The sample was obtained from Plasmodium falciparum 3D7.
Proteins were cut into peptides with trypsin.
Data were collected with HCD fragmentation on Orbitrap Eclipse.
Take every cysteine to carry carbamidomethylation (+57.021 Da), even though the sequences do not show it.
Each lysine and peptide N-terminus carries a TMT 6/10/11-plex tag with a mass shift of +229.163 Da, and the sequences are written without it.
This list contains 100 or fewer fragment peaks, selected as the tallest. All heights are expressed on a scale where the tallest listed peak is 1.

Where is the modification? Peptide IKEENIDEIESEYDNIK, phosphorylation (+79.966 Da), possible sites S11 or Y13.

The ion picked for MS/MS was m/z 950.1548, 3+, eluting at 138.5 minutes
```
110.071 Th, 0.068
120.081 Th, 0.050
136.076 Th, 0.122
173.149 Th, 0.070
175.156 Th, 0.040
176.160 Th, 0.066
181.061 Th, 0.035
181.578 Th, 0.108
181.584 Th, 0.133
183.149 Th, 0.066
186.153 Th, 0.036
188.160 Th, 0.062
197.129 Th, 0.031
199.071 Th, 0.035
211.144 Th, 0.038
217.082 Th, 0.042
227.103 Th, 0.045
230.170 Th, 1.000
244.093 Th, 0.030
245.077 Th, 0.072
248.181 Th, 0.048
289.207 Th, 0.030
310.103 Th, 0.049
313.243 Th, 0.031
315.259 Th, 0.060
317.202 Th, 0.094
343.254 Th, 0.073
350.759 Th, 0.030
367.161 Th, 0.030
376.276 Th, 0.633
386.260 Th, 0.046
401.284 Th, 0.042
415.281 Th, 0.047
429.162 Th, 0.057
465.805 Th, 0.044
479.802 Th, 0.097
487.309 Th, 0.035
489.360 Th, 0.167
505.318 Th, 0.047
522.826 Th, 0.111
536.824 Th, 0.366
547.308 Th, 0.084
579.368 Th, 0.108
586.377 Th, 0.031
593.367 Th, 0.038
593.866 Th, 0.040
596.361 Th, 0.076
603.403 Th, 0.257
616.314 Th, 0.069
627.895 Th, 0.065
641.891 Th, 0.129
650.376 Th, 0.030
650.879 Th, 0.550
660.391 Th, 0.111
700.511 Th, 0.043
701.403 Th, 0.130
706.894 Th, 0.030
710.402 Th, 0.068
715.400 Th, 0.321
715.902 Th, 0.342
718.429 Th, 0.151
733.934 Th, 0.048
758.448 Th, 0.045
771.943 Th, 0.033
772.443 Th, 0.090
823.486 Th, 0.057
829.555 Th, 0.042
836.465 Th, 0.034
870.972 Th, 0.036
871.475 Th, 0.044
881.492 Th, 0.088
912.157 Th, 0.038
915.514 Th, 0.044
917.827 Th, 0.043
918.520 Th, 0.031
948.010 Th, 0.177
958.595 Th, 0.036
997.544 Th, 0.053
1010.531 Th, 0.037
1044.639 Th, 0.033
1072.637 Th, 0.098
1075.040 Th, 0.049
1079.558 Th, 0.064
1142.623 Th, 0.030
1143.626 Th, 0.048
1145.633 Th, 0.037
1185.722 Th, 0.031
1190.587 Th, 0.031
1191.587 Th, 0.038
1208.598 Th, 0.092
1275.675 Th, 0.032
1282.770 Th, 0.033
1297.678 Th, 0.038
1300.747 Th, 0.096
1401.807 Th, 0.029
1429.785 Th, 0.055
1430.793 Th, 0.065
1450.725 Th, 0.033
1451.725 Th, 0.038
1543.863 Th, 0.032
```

Compatible with y5 at 881.492 and y6 at 1010.531: S11. Not compatible: Y13. So it is S11: IKEENIDEIES(ph)EYDNIK.

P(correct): 0.99
Peak labels: 136.076 = Y immonium, 217.082 = DE-CO internal, 230.170 = intact tag, 244.093 = EN internal, 245.077 = DE internal, 315.259 = a1, 343.254 = b1, 350.759 = b2++, 376.276 = y1, 415.281 = b3++, 479.802 = b4++, 487.309 = KE internal, 489.360 = y2, 536.824 = b5++, 586.377 = y3-NH3, 593.367 = b6++, 593.866 = b6++ isotope, 603.403 = y3, 650.879 = b7++, 700.511 = b2, 701.403 = y4-NH3, 706.894 = b8-NH3++, 715.400 = b8++, 715.902 = b8++ isotope, 718.429 = y4, 771.943 = b9++, 829.555 = b3, 836.465 = b10++, 870.972 = b11-H3PO4++, 871.475 = b11-H3PO4++ isotope, 881.492 = y5, 958.595 = b4, 1010.531 = y6, 1044.639 = a5, 1072.637 = b5, 1079.558 = y7-H3PO4, 1185.722 = b6, 1208.598 = y8-H3PO4, 1300.747 = b7, 1401.807 = a8, 1429.785 = b8, 1430.793 = b8 isotope, 1450.725 = y10-H3PO4, 1451.725 = y10-H3PO4 isotope